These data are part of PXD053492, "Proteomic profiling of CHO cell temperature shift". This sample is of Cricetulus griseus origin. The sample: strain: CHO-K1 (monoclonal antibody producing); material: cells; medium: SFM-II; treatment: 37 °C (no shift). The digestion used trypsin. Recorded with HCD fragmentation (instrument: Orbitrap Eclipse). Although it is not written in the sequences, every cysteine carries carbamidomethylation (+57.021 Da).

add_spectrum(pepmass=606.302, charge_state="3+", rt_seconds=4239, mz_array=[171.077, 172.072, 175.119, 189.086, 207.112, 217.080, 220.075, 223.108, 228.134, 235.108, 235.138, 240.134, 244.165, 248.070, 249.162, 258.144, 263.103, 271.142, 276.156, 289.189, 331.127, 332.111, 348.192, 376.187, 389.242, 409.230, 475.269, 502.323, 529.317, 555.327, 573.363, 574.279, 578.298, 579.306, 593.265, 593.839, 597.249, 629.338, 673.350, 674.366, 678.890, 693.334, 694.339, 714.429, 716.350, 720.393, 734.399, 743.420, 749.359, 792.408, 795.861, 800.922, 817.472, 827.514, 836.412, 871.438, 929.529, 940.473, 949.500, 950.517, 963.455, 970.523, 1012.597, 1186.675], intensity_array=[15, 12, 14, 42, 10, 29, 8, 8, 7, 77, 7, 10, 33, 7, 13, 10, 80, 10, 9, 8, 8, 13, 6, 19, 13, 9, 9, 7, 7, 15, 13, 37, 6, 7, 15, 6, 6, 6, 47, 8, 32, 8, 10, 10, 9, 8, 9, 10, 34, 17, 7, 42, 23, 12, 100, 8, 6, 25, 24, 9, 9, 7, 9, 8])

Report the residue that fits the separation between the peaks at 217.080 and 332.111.
Gap of 115.031 observed, consistent with residue mass 115.027 for aspartate (D).

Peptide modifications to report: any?
None.

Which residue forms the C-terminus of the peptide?
Lysine (K).

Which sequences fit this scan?
SEDEGIEKENLAILEK, 90%

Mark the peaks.
189.086 = a2; 217.080 = b2; 258.144 = y2-H2O; 276.156 = y2; 332.111 = b3; 389.242 = y3; 502.323 = y4; 529.317 = y9^2+; 573.363 = y5; 593.839 = y10^2+; 678.890 = y12^2+; 734.399 = y13-H2O^2+; 743.420 = y13^2+; 792.408 = y14-NH3^2+; 800.922 = y14^2+; 929.529 = y8; 1186.675 = y10

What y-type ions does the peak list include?
y2, y3, y4, y5, y8, y9, y10, y12, y13 and y14.

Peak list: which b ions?
b2 and b3.

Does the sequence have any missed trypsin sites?
1 missed: after K8.